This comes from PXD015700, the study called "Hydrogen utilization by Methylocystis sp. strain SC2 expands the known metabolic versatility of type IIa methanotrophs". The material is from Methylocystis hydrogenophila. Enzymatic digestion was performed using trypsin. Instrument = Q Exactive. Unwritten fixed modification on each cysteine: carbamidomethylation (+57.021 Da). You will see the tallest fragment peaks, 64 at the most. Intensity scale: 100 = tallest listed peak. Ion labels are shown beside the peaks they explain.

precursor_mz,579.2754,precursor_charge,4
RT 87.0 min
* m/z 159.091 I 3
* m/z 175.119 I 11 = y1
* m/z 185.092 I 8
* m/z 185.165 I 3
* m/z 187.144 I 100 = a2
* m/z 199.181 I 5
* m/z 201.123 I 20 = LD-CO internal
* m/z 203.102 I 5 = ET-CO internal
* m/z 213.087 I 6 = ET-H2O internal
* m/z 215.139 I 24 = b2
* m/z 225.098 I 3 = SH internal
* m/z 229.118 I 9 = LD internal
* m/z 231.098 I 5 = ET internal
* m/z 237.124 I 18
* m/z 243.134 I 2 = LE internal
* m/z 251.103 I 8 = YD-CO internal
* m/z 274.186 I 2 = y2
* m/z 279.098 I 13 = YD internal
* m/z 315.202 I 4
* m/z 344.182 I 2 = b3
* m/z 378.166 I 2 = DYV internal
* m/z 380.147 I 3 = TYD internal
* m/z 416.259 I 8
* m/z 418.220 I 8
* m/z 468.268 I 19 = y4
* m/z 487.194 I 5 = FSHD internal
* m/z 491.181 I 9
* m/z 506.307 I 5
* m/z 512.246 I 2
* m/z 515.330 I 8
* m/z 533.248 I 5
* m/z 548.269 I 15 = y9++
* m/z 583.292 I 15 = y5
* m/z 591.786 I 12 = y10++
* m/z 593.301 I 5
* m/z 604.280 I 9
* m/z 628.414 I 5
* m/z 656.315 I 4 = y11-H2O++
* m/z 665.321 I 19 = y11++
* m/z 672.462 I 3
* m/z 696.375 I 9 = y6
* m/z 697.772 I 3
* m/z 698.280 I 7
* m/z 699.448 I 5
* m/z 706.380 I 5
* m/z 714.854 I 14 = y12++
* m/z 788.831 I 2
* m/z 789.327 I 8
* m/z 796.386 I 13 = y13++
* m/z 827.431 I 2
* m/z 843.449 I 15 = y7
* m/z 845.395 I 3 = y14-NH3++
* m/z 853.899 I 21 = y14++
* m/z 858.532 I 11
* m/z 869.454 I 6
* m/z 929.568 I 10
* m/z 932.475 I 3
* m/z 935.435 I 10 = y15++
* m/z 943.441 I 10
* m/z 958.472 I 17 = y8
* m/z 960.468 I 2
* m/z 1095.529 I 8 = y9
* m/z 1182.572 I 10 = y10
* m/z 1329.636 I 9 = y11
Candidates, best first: {"TLETYDYVFSHDFLDGHVR": "very high"}
PTMs: none; Chemical formula: C106H148N26O33; Calculated monoisotopic mass: 2313.0702 Da; Error: +1.0 ppm; Residues whose order the peaks leave open: T1-L2, G16-H17